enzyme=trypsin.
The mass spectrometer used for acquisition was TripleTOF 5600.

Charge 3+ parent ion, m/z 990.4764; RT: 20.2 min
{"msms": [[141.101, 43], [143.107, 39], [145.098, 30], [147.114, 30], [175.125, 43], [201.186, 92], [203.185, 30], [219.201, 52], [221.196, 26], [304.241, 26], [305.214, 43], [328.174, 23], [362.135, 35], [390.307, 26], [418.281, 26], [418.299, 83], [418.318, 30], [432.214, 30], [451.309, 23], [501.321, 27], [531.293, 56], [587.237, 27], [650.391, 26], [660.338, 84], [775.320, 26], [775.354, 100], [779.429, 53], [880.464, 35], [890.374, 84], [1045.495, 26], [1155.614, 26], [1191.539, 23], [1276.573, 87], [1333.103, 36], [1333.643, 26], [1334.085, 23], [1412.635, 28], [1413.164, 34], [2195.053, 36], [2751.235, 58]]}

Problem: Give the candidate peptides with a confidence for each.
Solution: [+304.2054]-ITMETSSETFESK[+304.2054]DDEVQER
How sure: 99%

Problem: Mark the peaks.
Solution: 775.354: y6; 1276.573: y19 2+; 890.374: y7; 660.338: y5; 418.299: b1; 531.293: y4; 779.429: b4; 305.214: whole tag; 362.135: int TME; 880.464: b5; 432.214: y3; 390.307: a1; 650.391: b3; 1045.495: y15 2+; 1333.643: b18 2+

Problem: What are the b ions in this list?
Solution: b1, b3, b4, b5 and b18.

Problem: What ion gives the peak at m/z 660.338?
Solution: The peak at m/z 660.338 is the ion y5, which here means the last 5 residues (EVQER), charge 1+.